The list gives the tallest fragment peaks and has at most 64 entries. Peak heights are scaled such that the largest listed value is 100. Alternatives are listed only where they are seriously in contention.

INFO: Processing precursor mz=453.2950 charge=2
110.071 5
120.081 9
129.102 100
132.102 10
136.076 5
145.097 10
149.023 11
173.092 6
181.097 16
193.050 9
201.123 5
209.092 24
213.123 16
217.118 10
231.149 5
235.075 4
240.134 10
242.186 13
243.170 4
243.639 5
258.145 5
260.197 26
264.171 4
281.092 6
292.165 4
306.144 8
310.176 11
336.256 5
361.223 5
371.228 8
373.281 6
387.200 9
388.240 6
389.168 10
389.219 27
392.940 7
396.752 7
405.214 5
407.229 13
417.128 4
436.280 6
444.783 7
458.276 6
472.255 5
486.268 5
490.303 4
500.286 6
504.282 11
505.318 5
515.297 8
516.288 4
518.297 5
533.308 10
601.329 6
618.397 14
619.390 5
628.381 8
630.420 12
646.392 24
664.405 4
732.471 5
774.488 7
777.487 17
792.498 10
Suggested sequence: KFGTVLKI (uncertain); else KEFLKKL (uncertain)
Different peptides fit this precursor.
Precursor neutral mass: 904.575 Da
Peak identities for the first candidate:
mz,ion
260.197,y(2)
646.392,b(6)
777.487,y(7)
618.397,a(6)
242.186,y(2)-H2O
630.420,y(6)
240.134,int GTV-H2O
132.102,y(1)
533.308,b(5)
120.081,immonium F
515.297,b(5)-H2O
628.381,b(6)-H2O
371.228,int GTVL
306.144,int FGT
774.488,b(7)
444.783,parent-NH3++
373.281,y(3)
405.214,int FGTV
258.145,int GTV
243.170,y(2)-NH3

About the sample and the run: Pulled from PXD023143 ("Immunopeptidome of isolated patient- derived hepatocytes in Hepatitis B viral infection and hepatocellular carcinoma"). The specimen is from Homo sapiens. Recorded for this sample: extract: HLA-I bound peptides (immunoprecipitation). No enzymatic digestion preceded the measurement of these peptides. Spectra were acquired by HCD fragmentation; the instrument was Orbitrap Fusion Lumos.